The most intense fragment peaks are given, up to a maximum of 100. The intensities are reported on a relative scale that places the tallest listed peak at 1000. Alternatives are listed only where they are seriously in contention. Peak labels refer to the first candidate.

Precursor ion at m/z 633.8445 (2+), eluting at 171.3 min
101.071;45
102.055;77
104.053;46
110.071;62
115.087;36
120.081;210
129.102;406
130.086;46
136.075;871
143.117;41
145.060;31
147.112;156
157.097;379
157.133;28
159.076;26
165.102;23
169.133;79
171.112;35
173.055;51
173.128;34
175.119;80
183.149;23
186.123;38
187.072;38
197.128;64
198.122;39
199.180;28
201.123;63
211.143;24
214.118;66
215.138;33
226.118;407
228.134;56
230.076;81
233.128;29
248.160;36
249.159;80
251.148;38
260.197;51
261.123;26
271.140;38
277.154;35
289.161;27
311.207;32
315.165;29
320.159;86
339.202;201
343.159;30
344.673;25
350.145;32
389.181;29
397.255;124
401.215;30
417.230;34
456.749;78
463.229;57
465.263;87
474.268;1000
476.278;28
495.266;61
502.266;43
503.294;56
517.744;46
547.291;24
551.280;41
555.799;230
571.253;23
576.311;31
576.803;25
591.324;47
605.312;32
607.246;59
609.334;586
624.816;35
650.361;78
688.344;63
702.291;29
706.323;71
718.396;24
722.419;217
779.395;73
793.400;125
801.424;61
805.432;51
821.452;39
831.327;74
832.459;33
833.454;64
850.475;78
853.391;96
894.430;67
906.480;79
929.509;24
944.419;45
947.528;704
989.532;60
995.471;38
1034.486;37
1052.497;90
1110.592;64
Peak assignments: 147.112: y(1), 260.197: y(2), 397.255: y(3), 609.334: y(5), 722.419: y(6), 850.475: y(7), 947.528: y(8), 474.268: y(8)(2+), 1110.592: y(9), 555.799: y(9)(2+), 157.097: b(1), 320.159: b(2), 130.086: y(1)-NH3, 591.324: y(5)-H2O, 832.459: y(7)-H2O, 833.454: y(7)-NH3, 417.230: y(7)-NH3(2+), 929.509: y(8)-H2O, 465.263: y(8)-H2O(2+), 547.291: y(9)-NH3(2+), 129.102: a(1), 183.149: IP-CO internal, 198.122: PQ-CO internal, 211.143: IP internal, 226.118: PQ internal, 233.128: YP-CO internal, 251.148: HL internal, 261.123: YP internal, 339.202: PQI internal, 350.145: PDH internal, 389.181: YPQ internal, 463.229: IPDH internal, 502.266: YPQI internal, 551.280: PQIPD internal, 688.344: PQIPDH internal, 101.071: imm(Q), 110.071: imm(H), 136.075: imm(Y)
Suggested sequence: (+43.01)-IYPQIPDHLK - 99%
Modifications: carbamylation on the N-terminus
Mass error: -1.9 ppm
Bonds covered: 8 of 9
Protein: Squalene monooxygenase (SQLE, Q14534)
Protein's organism: Homo sapiens
Neutral mass: 1265.674 Da
Residues whose order the peaks leave open: P6-D7

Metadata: Biological source: Homo sapiens. Conditions of this sample: material: cell line; strain: 59M. Digested with trypsin. The method of fragmentation was HCD.